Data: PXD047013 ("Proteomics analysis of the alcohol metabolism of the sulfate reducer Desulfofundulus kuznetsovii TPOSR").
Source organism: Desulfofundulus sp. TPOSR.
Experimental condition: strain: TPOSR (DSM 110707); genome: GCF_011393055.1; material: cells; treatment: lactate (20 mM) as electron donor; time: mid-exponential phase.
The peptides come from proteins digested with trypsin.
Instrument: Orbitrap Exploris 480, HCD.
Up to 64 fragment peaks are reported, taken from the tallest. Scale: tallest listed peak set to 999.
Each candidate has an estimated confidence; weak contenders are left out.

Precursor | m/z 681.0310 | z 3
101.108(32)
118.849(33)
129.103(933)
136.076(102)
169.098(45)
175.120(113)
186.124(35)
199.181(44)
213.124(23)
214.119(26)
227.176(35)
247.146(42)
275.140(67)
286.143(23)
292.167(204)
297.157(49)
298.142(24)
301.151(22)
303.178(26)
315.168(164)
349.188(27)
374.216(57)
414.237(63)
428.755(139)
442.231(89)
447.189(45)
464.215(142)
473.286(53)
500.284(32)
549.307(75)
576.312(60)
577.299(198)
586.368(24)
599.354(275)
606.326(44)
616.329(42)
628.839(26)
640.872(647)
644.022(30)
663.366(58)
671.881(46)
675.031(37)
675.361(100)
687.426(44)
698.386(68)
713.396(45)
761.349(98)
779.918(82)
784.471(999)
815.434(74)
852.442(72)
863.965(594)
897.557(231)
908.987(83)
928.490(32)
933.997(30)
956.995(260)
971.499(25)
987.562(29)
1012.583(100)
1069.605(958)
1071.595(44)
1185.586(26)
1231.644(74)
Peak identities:
- y1 +R, 175.120
- y4 +PVE, 500.284
- y7 2+ +TVR, 428.755
- y11 2+, 640.872
- y12 2+ +D, 698.386
- y13 2+ +Y, 779.918
- y14 2+ +A, 815.434
- y15 2+ +P, 863.965
- y15 3+, 576.312
- y16 2+ +E, 928.490
- y17 2+ +G, 956.995
- b2 +KG, 186.124
- b3 +E, 315.168
- b7, 761.349
- b11, 1185.586
- b2-NH3, 169.098
- b3-H2O, 297.157
- b3-NH3, 298.142
- a1, 101.108
- parent-H2O 3+, 675.031
- parent-NH3 3+, 675.361
- internal PAYD, 447.189
- imm Y, 136.076
Proposed peptides:
1) KGEPAYDPVLDTVRPVER - high
Mods: none
Error: +3.5 ppm
Bonds covered: 10 of 17
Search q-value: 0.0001
From protein: Putative zinc-or iron-chelating domain-containing protein (SAMN02745219_01297, A0A1M6EVQ5)
Residues: 11-28